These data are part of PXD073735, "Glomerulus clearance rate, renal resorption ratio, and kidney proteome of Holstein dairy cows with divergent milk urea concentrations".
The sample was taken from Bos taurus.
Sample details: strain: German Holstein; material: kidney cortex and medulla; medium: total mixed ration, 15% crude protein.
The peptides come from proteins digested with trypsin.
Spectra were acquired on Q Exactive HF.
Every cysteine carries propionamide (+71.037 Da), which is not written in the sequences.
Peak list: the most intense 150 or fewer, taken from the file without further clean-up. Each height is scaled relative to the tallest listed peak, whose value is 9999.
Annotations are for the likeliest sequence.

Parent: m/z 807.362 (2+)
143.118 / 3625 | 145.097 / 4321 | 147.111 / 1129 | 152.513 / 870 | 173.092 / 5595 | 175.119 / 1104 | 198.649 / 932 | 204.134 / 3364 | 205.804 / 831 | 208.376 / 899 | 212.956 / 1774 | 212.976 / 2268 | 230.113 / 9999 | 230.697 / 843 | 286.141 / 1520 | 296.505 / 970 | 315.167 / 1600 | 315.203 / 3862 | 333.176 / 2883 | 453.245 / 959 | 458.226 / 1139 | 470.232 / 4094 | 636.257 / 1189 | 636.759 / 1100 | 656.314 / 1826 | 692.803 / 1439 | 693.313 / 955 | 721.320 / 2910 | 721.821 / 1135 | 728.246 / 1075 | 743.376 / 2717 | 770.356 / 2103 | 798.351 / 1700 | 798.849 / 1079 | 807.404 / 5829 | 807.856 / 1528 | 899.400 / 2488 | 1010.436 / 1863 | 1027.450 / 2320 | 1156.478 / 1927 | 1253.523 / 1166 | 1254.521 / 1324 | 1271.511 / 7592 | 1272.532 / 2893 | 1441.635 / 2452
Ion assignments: 145.097 is a2; 147.111 is y1; 173.092 is b2; 204.134 is y2; 230.113 is b3; 286.141 is internal GID; 315.167 is y3-H2O; 333.176 is y3; 458.226 is b5; 470.232 is y4; 636.257 is y10++; 636.759 is y10++ isotope; 656.314 is y5; 692.803 is y11++; 721.320 is y12++; 721.821 is y12++ isotope; 770.356 is y6; 798.351 is parent-H2O++; 798.849 is parent-H2O++ isotope; 899.400 is y7; 1010.436 is y8-NH3; 1027.450 is y8; 1253.523 is y10-H2O; 1254.521 is y10-NH3; 1271.511 is y10; 1441.635 is y12
Suggested sequence: TAGIDEQENWHEGK (prob. 0.99)
PTMs: none
Elemental formula: C68H100N20O26
Calculated monoisotopic mass: 1612.7118 Da
Share of listed intensity explained: 66%
Bond coverage: 12 of 13
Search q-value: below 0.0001
Order not shown by the fragments: T1-A2